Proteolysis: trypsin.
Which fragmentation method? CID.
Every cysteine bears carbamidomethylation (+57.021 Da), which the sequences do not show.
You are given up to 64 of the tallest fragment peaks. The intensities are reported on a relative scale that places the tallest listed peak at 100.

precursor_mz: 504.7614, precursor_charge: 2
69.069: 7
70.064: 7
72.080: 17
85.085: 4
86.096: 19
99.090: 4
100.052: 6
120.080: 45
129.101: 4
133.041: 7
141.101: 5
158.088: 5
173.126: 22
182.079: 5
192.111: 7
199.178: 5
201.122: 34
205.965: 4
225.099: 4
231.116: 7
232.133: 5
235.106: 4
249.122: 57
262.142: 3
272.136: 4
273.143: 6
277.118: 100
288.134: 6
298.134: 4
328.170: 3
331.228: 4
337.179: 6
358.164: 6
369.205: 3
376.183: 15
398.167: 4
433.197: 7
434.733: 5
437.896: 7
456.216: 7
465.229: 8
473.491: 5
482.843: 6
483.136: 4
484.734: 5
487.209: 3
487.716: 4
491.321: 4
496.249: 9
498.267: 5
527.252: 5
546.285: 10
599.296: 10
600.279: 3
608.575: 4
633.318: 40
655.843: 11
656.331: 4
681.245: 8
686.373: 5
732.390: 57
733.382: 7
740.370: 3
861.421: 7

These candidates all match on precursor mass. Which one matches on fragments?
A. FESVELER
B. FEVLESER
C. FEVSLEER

FEVSLEER, listed as C. Matched b and y ion counts: 4 for A, 5 for B and 7 for C.

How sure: 90%
What each peak is: 433.20 = y_3 +EER | 546.29 = y_4 +L | 633.32 = y_5 +S | 732.39 = y_6 +V | 861.42 = y_7 +E | 277.12 = b_2 +FE | 376.18 = b_3 +V | 249.12 = a_2 | 496.25 = p-NH3^2 | 173.13 = int(SL-CO) | 201.12 = int(SL) | 72.08 = Imm-V | 86.10 = Imm-L/I | 120.08 = Imm-F